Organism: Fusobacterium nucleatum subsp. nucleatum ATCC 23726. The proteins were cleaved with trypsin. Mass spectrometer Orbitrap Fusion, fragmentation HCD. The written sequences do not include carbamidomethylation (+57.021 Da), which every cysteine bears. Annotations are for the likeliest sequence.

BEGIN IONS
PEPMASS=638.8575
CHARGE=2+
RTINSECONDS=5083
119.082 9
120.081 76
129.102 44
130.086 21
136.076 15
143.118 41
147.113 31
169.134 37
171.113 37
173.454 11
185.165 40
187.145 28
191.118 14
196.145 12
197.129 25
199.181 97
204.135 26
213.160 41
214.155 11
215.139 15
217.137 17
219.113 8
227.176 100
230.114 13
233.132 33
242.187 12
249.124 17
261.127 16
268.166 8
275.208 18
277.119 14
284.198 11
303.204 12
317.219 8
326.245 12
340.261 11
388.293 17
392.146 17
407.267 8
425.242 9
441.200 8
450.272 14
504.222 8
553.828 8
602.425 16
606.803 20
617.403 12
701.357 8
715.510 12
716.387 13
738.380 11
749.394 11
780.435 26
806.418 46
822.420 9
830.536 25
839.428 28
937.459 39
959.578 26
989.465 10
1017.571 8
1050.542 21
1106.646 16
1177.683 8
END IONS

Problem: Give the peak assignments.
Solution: Imm-F (120.081), y1-H2O (129.102), y1-NH3 (130.086), y1 (147.113), a2 (199.181), y2 (204.135), b2 (227.176), y3 (303.204), b3 (340.261), y4 (450.272), y7 (749.394), y8 (806.418), y9 (937.459), y10 (1050.542)

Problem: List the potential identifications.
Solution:
* ILIMGGNQFVGK	99%
Probably mixed in: VAFEDITILKK (2+), giving b2 (171.113), y2 (275.208), y3 (388.293), y5 (602.425), y6 (715.510), y7 (830.536), y8 (959.578), y9 (1106.646), y10 (1177.683)